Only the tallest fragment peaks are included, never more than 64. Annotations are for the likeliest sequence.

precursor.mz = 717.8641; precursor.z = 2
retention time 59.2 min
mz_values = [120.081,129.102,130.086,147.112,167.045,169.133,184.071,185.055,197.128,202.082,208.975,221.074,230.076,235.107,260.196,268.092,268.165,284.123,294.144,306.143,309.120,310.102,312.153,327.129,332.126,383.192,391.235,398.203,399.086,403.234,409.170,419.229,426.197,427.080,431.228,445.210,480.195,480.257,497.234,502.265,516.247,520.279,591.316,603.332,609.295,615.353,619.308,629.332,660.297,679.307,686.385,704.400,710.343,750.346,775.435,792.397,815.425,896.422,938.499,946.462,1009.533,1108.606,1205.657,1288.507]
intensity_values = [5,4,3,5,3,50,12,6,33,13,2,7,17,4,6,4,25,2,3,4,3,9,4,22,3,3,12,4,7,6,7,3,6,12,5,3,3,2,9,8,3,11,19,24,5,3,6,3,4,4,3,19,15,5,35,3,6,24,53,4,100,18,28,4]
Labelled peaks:
147.112  y1 +K
260.196  y2 +L
391.235  y3 +M
520.279  y4 +E
591.316  y5 +A
704.400  y6 +L
775.435  y7 +A
938.499  y8 +Y
1009.533  y9 +A
1108.606  y10 +V
1205.657  y11 +P
603.332  y11 2+
230.076  b2 +ND
327.129  b3 +P
426.197  b4 +V
497.234  b5 +A
660.297  b6 +Y
129.102  y1-H2O
130.086  y1-NH3
502.265  y4-H2O
686.385  y6-H2O
309.120  b3-H2O
310.102  b3-NH3
409.170  b4-NH3
202.082  a2
398.203  a4
169.133  internal PV-CO
197.128  internal PV
235.107  internal AY
268.165  internal PVA
306.143  internal AYA
312.153  internal DPV
332.126  internal AEM
383.192  internal DPVA
419.229  internal AYAL
431.228  internal PVAY
445.210  internal LAEM
615.353  internal PVAYAL
Plausible peptides:
* NDPVAYALAEMLK: 99%
PTMs: none
Elemental formula: C64H103N15O20S
Theoretical neutral mass: 1433.7225 Da
Precursor error: -6.1 ppm
Share of listed intensity explained: 79%
Source protein: Tropomodulin-1 (TMOD1, P28289)

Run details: The sample originates from Homo sapiens. Acquired with HCD fragmentation.